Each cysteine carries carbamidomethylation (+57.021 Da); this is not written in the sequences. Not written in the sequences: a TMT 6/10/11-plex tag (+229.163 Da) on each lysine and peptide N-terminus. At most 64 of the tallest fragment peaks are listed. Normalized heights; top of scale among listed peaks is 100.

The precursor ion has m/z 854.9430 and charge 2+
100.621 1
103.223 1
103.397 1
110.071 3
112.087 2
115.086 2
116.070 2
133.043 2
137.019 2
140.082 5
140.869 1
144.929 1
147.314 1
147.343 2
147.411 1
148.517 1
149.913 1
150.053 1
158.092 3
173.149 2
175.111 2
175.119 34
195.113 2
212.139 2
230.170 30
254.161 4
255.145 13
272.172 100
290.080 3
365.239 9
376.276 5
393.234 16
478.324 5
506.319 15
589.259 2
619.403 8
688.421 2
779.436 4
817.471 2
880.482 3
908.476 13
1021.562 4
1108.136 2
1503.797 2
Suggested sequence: YLLCELVSDDPR
ID confidence: 99%
Close rivals: none
Modified residues: only the fixed ones; Molecular formula: C72[13C]4H122N17[15N]O24S; Calculated mass: 1707.8705 Da; Mass error: +0.6 ppm; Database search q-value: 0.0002; Protein's organism: Homo sapiens; Precursor neutral mass: 1707.871 Da
Marked peaks:
- immonium R-NH3, 112.087
- immonium C(cam), 133.043
- y1-NH3, 158.092
- y1, 175.119
- tag ion, 230.170
- y2-H2O, 254.161
- y2-NH3, 255.145
- y2, 272.172
- int(CE), 290.080
- a1, 365.239
- b1, 393.234
- a2, 478.324
- b2, 506.319
- y5, 589.259
- b3, 619.403
- b4, 779.436
- a5, 880.482
- b5, 908.476
- b6, 1021.562

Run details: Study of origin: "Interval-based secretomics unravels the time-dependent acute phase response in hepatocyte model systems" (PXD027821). The sample under study is from Homo sapiens. Sample conditions: material: secretome (cell culture supernatant). Proteins were cut into peptides with trypsin. The data come from Q Exactive.